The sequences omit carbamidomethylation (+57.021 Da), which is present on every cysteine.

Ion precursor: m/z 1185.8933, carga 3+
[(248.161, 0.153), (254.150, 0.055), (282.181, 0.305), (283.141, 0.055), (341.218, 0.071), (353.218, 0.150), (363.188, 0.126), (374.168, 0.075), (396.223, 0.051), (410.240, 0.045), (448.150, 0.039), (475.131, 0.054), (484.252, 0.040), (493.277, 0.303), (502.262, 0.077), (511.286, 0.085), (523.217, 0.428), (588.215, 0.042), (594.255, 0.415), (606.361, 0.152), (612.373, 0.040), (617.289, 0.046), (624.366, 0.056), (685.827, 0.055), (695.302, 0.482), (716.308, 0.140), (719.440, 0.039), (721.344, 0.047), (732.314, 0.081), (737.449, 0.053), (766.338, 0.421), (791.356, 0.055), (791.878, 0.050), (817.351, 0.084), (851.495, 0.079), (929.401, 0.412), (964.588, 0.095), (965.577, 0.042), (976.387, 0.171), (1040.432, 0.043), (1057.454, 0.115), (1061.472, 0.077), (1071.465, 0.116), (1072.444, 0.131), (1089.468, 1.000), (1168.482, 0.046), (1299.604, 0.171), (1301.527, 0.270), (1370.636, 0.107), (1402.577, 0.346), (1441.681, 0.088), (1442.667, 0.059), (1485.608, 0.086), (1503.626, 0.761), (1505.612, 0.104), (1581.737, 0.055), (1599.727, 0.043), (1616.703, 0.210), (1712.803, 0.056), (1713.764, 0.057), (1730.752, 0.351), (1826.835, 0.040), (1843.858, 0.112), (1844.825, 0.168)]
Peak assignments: 248.16 y2, 363.19 y3, 523.22 y4, 594.26 y5, 695.30 y6, 766.34 y7, 929.40 y8, 1057.45 y9, 1301.53 y11, 1402.58 y12, 1503.63 y13, 1616.70 y14, 1730.75 y15, 1843.86 y16, 374.17 b4, 502.26 b5, 617.29 b6, 732.31 b7, 976.39 b9, 1089.47 b10, 1299.60 b12, 1370.64 b13, 685.83 b13++, 1441.68 b14, 721.34 b14++, 1040.43 y9-NH3, 1168.48 y10-H2O, 1485.61 y13-H2O, 484.25 b5-H2O, 1071.47 b10-H2O, 1072.44 b10-NH3, 1581.74 b16-H2O, 1061.47 a10, 282.18 int(PLA), 341.22 int(ILN), 353.22 int(PLAA), 410.24 int(PLAAG), 448.15 int(TACD), 475.13 int(N(+0.98)DED), 511.29 int(PLAAGT)
Best candidate: TGNTKN(+0.98)DEDIPLAAGTILNITTDEQYATACDTK
Confidence in the match: confident, 98%
Next best: none
Measured neutral mass: 3554.658 Da; Order not fixed by the main ion series: T1-T4, E8-D9, P11-L12, G15-I17, D23-E24, T32-K33

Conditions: The sample was sourced from Verticillium dahliae JR2. Recorded for this sample: strain: JR2; material: mycelium; medium: potato dextrose medium; time: 5 days growth; extract: GFP-Trap pull-down eluate. Proteins were proteolysed with trypsin. The experiment used Q Exactive HF as its mass spectrometer. Where isotope peaks gave a fragment's charge, it was converted to its singly charged m/z.